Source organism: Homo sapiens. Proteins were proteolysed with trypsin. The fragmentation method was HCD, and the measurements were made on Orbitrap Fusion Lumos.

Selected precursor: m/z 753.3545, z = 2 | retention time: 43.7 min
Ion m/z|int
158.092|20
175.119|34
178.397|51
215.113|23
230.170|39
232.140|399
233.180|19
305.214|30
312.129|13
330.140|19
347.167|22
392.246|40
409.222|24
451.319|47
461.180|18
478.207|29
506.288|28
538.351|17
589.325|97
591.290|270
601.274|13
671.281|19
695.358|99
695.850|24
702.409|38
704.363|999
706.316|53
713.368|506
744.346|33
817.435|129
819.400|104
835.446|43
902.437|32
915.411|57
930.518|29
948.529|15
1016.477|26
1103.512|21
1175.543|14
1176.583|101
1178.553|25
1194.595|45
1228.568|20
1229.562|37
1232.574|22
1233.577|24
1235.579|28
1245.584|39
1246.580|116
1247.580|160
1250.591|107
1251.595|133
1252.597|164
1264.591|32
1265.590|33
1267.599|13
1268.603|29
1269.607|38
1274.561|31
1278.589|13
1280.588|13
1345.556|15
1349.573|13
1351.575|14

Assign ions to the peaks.
175.12 y(1) +R, 232.14 y(2) +G, 347.17 y(3) +D, 478.21 y(4) +M, 591.29 y(5) +I, 706.32 y(6) +D, 819.40 y(7) +L, 392.25 b(1) +(tmtpro)-S, 506.29 b(2) +N, 915.41 b(5) +T(ph)LD, 1274.56 b(8) +IMD, 158.09 y(1)-NH3, 215.11 y(2)-NH3, 330.14 y(3)-NH3, 461.18 y(4)-NH3, 902.44 y(8)-H3PO4, 1016.48 y(9)-H3PO4, 589.33 b(3)-H3PO4, 702.41 b(4)-H3PO4, 817.44 b(5)-H3PO4, 930.52 b(6)-H3PO4, 1176.58 b(8)-H3PO4, 704.36 p-H3PO4^2+, 744.35 p-H2O^2+, 305.21 tag ion

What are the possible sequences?
#1 (tmtpro)-SNT(ph)LDIMDGR - 99%